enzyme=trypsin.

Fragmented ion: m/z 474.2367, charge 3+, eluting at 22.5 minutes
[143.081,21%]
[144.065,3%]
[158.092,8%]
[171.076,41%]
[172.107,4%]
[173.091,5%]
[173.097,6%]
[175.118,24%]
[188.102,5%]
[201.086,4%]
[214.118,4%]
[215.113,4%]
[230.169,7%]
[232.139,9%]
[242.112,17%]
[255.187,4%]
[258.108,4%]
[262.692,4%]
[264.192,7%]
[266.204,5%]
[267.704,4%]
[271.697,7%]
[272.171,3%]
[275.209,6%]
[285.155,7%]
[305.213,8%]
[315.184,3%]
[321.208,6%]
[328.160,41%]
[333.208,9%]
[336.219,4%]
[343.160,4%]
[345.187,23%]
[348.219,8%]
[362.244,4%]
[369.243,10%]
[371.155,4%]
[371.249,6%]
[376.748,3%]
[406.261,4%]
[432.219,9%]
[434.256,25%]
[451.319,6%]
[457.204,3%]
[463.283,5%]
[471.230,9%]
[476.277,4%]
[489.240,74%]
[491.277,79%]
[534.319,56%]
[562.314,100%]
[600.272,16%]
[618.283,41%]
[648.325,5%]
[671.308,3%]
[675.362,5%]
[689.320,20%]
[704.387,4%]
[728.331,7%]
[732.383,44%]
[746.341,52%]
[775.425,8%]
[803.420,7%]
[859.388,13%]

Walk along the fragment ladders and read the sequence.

The neutral mass of the precursor (m/z 474.2367, 3+) is 1419.688 Da.

From a start of water plus a proton (19.018), the y ions read from the C-terminal end:
y1 175.118: +156.100 = R
y2 232.139: +57.021 = G
y3 345.187: +113.048 = P(+15.99)
y4 432.219: +87.032 = S
y5 489.240: +57.021 = G
y6 618.283: +129.043 = E
y7 689.320: +71.037 = A
y8 746.341: +57.021 = G
y9 859.388: +113.047 = P(+15.99)
Between the last y ion and the whole peptide (MH+): 561.31 = possibly A + W, or C(+57.02) + P, or E + Q, after taking off the terminal +304.21 (order not shown)

b series read N-terminus first; origin at a proton (1.007):
b1 434.256: +433.249 = E with the terminal +304.21
b2 491.277: +57.021 = G
b3 562.314: +71.037 = A
b4 675.362: +113.048 = P(+15.99)
b5 732.383: +57.021 = G
b6 803.420: +71.037 = A

Spectrum assigned to [+304.2071]-EGAP[+15.9949]GAEGSP[+15.9949]GR (calc. 1419.691 Da).

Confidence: probable
Fragment matches:
| m/z | ion |
|---|---|
| 175.12 | y1 +R |
| 232.14 | y2 +G |
| 345.19 | y3 +P[+15.9949] |
| 173.10 | y3^2+ |
| 432.22 | y4 +S |
| 489.24 | y5 +G |
| 618.28 | y6 +E |
| 689.32 | y7 +A |
| 746.34 | y8 +G |
| 859.39 | y9 +P[+15.9949] |
| 434.26 | b1 +[+304.2071]-E |
| 491.28 | b2 +G |
| 562.31 | b3 +A |
| 675.36 | b4 +P[+15.9949] |
| 732.38 | b5 +G |
| 803.42 | b6 +A |
| 158.09 | y1-NH3 |
| 215.11 | y2-NH3 |
| 328.16 | y3-NH3 |
| 471.23 | y5-H2O |
| 600.27 | y6-H2O |
| 671.31 | y7-H2O |
| 728.33 | y8-H2O |
| 457.20 | y10-NH3^2+ |
| 406.26 | a1 |
| 463.28 | a2 |
| 534.32 | a3 |
| 704.39 | a5 |
| 775.43 | a6 |
| 143.08 | internal-P[+15.9949]G-CO |
| 171.08 | internal-P[+15.9949]G |
| 173.09 | internal-AE-CO |
| 201.09 | internal-AE |
| 242.11 | internal-GAP[+15.9949] |
| 258.11 | internal-GAE |
| 371.16 | internal-P[+15.9949]GAE |
| 305.21 | intact tag |